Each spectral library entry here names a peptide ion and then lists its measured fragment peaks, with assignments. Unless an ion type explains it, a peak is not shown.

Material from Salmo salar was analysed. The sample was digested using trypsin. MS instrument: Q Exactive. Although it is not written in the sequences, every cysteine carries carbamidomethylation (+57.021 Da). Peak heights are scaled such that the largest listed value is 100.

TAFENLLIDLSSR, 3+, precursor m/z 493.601
[173.092,11] b2
[175.119,18] y1
[201.124,18] internal LS
[229.118,17] internal ID
[245.124,12] y2-NH3
[277.118,18] internal FE
[320.159,4] b3
[332.156,10] y3-NH3
[339.166,4] internal ENL-H2O
[349.183,38] y3
[357.177,6] internal ENL
[391.159,19] internal FEN
[444.258,4] y4-H2O
[449.202,3] b4
[462.266,77] y4
[559.283,8] y5-H2O
[563.244,18] b5
[577.293,100] y5
[658.318,14] b6-H2O
[676.330,20] b6
[690.376,79] y6
[803.462,14] y7
P(correct): 99%

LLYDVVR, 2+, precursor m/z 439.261
[175.119,31] y1
[199.180,54] a2
[227.175,9] b2
[257.160,11] y2-NH3
[274.187,4] y2
[279.097,10] internal YD
[356.230,3] y3-NH3
[373.255,52] y3
[378.165,13] internal YDV
[392.182,4] internal LYD
[471.254,4] y4-NH3
[488.282,29] y4
[634.317,6] y5-NH3
[651.345,100] y5
[764.428,26] y6
P(correct): 99%

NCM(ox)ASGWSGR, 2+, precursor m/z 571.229
[175.118,100] y1
[275.080,88] b2
[319.170,89] y3
[562.271,69] y5
[649.302,79] y6
[720.338,92] y7
[803.377,33] y8-CH4SO
[867.379,71] y8
P(correct): 99%

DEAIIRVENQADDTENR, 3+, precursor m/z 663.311
[175.118,36] y1
[201.087,29] internal EA
[217.082,72] a2
[245.076,100] b2
[289.162,21] y2
[316.114,55] b3
[429.197,7] b4
[512.258,7] b9-NH3 2+
[519.249,54] y4
[634.275,34] y5
[749.307,42] y6
[780.375,47] y13 2+
[820.337,34] y7
[836.911,31] y14 2+
[837.417,60] y14 2+ iso1
[872.433,76] y15 2+
[926.484,8] b8
[1022.513,20] b9-H2O
[1023.504,24] b9-NH3
[1024.516,28] b9-NH3 iso1
P(correct): 90%

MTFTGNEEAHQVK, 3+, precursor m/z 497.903
[205.100,100] a2
[233.096,64] b2
[347.183,16] y6-H2O 2+
[357.212,19] y3-NH3
[374.239,42] y3
[411.708,17] y7-H2O 2+
[506.245,58] y9 2+
[511.301,68] y4
[556.769,36] y10 2+
[582.336,78] y5
[711.388,75] y6
[840.414,44] y7
[954.458,35] y8
[994.471,21] y9-NH3
[1011.490,81] y9
[1112.532,58] y10
P(correct): 99%